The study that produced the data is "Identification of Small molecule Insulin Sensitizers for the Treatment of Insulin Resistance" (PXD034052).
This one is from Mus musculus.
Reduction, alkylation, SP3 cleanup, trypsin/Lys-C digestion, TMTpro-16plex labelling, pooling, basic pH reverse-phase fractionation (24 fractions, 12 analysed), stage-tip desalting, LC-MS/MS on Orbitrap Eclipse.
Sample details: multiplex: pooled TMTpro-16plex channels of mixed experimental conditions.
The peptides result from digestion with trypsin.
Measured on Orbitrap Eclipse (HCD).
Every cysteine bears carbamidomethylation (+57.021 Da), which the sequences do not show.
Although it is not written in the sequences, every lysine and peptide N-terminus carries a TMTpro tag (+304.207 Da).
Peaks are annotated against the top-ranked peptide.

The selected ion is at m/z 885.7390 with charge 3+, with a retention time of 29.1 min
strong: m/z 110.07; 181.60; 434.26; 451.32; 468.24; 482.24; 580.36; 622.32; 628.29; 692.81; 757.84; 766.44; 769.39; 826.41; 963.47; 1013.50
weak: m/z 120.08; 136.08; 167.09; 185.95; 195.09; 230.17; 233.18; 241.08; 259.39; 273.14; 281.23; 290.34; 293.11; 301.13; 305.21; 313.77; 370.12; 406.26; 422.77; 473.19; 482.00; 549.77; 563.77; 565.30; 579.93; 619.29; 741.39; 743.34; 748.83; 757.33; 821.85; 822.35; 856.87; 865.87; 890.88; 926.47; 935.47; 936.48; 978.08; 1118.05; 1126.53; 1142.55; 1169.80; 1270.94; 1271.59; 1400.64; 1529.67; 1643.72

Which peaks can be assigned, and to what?
| m/z | ion |
|---|---|
| 110.07 | immonium H |
| 120.08 | immonium F |
| 136.08 | immonium Y |
| 167.09 | GH-CO internal |
| 195.09 | GH internal |
| 273.14 | HY-CO internal |
| 293.11 | YE internal |
| 301.13 | HY internal |
| 305.21 | cleaved tag |
| 406.26 | a1 |
| 434.26 | b1 |
| 451.32 | y1 |
| 482.24 | b6^2 |
| 563.77 | b7^2 |
| 565.30 | b2 |
| 580.36 | y2 |
| 619.29 | b8-H2O^2 |
| 622.32 | b3 |
| 628.29 | b8^2 |
| 692.81 | b9^2 |
| 741.39 | a4 |
| 757.33 | b10^2 |
| 766.44 | y3 |
| 769.39 | b4 |
| 821.85 | b11^2 |
| 822.35 | b11^2 13C |
| 826.41 | b5 |
| 926.47 | y4 |
| 935.47 | a6 |
| 963.47 | b6 |
| 1013.50 | y5 |
| 1126.53 | b7 |
| 1142.55 | y6 |
| 1271.59 | y7 |
| 1400.64 | y8 |
| 1529.67 | y9 |

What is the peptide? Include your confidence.
EMGFGHYEEEESCWEK (very high)

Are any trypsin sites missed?
Missed sites: 0.

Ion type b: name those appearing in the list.
b1, b2, b3, b4, b5, b6, b7, b8, b9, b10 and b11.

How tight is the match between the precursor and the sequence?
The expected m/z is 885.7378, making the error +1.4 ppm.